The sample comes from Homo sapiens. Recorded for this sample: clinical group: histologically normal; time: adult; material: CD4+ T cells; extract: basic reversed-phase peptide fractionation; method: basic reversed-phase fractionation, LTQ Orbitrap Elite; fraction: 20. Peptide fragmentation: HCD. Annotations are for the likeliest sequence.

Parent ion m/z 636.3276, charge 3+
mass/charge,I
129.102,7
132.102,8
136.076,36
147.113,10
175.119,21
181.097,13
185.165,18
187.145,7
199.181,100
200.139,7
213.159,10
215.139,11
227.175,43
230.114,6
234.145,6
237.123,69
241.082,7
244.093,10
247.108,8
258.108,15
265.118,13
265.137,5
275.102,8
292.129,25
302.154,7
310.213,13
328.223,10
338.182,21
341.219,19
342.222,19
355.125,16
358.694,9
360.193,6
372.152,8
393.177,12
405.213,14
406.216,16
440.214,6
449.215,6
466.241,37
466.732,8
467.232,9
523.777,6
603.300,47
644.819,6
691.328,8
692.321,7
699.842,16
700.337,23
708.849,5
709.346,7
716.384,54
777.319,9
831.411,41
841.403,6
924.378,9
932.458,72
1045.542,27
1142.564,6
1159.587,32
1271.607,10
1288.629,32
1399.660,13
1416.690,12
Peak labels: 175.119: y1 +R; 338.182: y2 +Y; 466.241: y3 +Q; 603.300: y4 +H; 302.154: y4++; 716.384: y5 +L; 358.694: y5++; 831.411: y6 +D; 932.458: y7 +T; 466.732: y7++; 1045.542: y8 +L; 1159.587: y9 +N; 1288.629: y10 +E; 644.819: y10++; 1416.690: y11 +Q; 708.849: y11++; 227.175: b2 +IL; 328.223: b3 +T; 449.215: y3-NH3; 1142.564: y9-NH3; 1271.607: y10-NH3; 1399.660: y11-NH3; 699.842: y11-H2O++; 700.337: y11-NH3++; 310.213: b3-H2O; 199.181: a2; 187.145: internal-LT-CO; 215.139: internal-LT; 230.114: internal-QE-CO; 237.123: internal-TY-CO; 244.093: internal-EN; 247.108: internal-TY-H2O; 258.108: internal-QE; 265.118: internal-TY; 292.129: internal-YQ; 372.152: internal-QEN; 393.177: internal-TYQ; 136.076: Y immonium; 467.232: y7++ iso1; 709.346: y11++ iso1
Top candidate: ILTYQENLTDLHQYR, 0.99
Chemical formula: C85H131N23O27; Theoretical neutral mass: 1905.9585 Da; Error: +1.3 ppm; Matched intensity: 79%; Cleavages seen: 13 of 14; Taxon: Homo sapiens; Neutral mass: 1905.961 Da; Residues whose order the peaks leave open: none